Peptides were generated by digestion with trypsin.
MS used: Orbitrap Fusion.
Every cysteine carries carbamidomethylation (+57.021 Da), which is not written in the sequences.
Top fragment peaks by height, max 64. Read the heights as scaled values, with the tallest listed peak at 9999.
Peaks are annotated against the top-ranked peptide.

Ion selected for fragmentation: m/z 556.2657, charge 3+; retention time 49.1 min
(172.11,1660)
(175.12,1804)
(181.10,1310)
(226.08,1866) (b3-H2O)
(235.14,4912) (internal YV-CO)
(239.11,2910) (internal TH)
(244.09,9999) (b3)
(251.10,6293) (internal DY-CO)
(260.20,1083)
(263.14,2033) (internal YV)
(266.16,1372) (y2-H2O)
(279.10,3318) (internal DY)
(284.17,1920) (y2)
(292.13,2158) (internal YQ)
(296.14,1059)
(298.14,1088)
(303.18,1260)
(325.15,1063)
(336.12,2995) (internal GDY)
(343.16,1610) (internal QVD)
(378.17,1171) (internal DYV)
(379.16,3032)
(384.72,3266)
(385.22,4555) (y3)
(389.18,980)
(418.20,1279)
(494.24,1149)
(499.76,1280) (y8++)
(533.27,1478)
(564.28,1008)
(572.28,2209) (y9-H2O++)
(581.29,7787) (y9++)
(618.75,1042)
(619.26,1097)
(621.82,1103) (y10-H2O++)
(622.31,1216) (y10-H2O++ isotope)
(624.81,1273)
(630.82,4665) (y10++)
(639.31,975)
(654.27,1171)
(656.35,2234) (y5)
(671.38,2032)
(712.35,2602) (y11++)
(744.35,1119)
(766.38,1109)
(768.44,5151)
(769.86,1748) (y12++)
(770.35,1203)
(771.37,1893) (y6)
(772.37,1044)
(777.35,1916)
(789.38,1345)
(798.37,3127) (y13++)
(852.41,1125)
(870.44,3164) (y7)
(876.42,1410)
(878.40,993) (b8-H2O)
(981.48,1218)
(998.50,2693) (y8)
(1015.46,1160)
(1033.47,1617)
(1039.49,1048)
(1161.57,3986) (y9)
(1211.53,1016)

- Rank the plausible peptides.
  AGDYVYQVDRDTHK [99%]